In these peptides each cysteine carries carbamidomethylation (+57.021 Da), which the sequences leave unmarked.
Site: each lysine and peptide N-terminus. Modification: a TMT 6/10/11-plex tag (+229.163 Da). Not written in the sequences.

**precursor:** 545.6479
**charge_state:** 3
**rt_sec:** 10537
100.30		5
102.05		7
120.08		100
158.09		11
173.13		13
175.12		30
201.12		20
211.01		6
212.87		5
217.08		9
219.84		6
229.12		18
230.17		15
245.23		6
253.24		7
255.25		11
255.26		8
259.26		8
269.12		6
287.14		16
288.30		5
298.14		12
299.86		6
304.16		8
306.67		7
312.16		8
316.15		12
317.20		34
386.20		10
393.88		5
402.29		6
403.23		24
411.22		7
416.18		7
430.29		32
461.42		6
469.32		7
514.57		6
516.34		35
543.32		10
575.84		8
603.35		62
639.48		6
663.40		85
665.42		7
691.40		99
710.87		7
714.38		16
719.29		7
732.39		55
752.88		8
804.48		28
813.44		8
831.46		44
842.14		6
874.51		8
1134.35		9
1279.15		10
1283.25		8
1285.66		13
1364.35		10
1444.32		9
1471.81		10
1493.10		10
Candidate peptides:
1) SLNFLVESIVER (confident)
Modifications: only the fixed ones
Formula: C71[13C]4H124N17[15N]O22
Precursor error: -1.4 ppm
Cleavages seen: 9 of 11
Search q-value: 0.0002
Protein match: Uncharacterized protein (MGAL_10B086024, A0A8B6DCX7)
Taxon: Mytilus galloprovincialis
Matched peaks: 175.12 = y1 +R, 304.16 = y2 +E, 403.23 = y3 +V, 603.35 = y5 +SI, 732.39 = y6 +E, 831.46 = y7 +V, 317.20 = b1 +S, 430.29 = b2 +L, 691.40 = b4 +NF, 804.48 = b5 +L, 158.09 = y1-NH3, 287.14 = y2-NH3, 386.20 = y3-NH3, 714.38 = y6-H2O, 813.44 = y7-H2O, 402.29 = a2, 516.34 = a3, 663.40 = a4, 173.13 = internal SI-CO, 201.12 = internal SI, 217.08 = internal ES, 229.12 = internal VE, 298.14 = internal VES-H2O, 316.15 = internal VES, 102.05 = immonium E, 120.08 = immonium F, 230.17 = tag ion

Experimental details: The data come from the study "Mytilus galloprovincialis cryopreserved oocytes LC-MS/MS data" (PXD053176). Taxonomy: Mytilus galloprovincialis. Sample conditions: material: oocytes; multiplexed conditions: seawater control, DMSO 1.5 M, ethylene glycol 1.5 M, each cryoprotectant with flash freezing or monitored slow freezing; fraction: 5. The digestion used trypsin. The measurements were made on LTQ Orbitrap Elite.